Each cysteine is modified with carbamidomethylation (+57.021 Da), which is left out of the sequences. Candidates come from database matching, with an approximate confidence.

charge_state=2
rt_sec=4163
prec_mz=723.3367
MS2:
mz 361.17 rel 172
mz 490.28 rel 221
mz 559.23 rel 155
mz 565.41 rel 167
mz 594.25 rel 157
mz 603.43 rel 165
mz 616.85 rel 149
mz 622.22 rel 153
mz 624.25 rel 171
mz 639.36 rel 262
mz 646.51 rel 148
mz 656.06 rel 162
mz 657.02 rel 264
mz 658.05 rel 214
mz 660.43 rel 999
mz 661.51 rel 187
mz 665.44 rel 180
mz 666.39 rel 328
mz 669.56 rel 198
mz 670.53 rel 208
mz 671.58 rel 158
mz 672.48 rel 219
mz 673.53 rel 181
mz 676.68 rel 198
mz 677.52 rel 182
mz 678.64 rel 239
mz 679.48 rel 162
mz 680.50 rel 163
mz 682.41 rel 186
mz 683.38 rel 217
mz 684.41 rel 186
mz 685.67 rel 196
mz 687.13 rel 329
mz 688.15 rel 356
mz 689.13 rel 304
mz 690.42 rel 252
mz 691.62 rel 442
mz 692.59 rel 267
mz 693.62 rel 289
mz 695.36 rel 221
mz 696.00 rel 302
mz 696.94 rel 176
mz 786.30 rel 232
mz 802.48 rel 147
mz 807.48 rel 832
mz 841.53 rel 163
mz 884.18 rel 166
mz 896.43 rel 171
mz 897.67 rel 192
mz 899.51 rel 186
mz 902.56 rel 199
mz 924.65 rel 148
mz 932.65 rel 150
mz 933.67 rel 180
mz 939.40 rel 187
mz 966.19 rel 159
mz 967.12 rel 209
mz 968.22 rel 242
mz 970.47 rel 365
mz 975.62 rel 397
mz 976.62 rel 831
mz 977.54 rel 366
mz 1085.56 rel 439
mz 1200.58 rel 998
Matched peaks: {"y6+": 660.43, "y10+": 1200.58, "y7+": 807.48, "y9+": 1085.56, "y8+": 970.47, "y11++": 666.39, "b5+": 639.36, "b6+": 786.30, "y4+": 490.28, "b8-NH3+": 939.40, "y6+ isotope": 661.51, "b3+ or y3+": 361.17, "y5+": 603.43, "b5-NH3+": 622.22}
Top hit: NMDDYFGLETLK 99%
Cleavages seen: 8 of 11
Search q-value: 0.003
Order not shown by the fragments: E9-K12

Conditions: Recorded for this sample: organism: Mus musculus gut microbiota; material: stool; treatment: 15N-labelled diet; mixture: labelled sample plus unlabelled day 0 reference. Protease used: trypsin. MS/MS on LTQ Orbitrap Elite, fragmentation by CID. The fragment scans are low resolution (about ±0.5 m/z).